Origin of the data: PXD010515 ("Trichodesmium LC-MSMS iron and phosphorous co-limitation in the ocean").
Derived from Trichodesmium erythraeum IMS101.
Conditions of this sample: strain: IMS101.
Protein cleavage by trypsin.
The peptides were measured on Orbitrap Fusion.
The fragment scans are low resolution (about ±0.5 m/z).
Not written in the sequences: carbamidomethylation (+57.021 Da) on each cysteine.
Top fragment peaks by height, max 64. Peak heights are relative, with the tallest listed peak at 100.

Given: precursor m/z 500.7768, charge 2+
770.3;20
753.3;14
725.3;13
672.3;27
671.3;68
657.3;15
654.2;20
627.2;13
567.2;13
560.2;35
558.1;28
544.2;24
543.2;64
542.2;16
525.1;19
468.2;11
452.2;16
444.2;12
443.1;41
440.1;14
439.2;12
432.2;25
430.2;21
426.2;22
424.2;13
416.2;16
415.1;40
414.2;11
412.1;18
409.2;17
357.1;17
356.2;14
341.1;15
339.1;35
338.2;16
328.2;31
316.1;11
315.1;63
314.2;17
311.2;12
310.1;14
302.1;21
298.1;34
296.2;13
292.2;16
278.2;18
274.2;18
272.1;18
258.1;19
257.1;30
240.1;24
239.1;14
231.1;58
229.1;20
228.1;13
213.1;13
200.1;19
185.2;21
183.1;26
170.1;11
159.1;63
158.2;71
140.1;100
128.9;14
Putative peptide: LDWQQVLV
Estimated probability: 0.98
Competing matches: none found
Modified residues: none; Formula: C47H73N11O13; Monoisotopic mass: 999.5389 Da; Precursor error: +0.1 ppm; Protein's organism: Trichodesmium erythraeum
Fragment annotation:
y2-H2O 213.1
b2 229.1
y2 231.1
b3 415.1
b3 M+1 416.2
b4-H2O 525.1
b4 543.2
b4 M+1 544.2
b5-NH3 654.2
b5 671.3
b5 M+1 672.3
b6-NH3 753.3
b6 770.3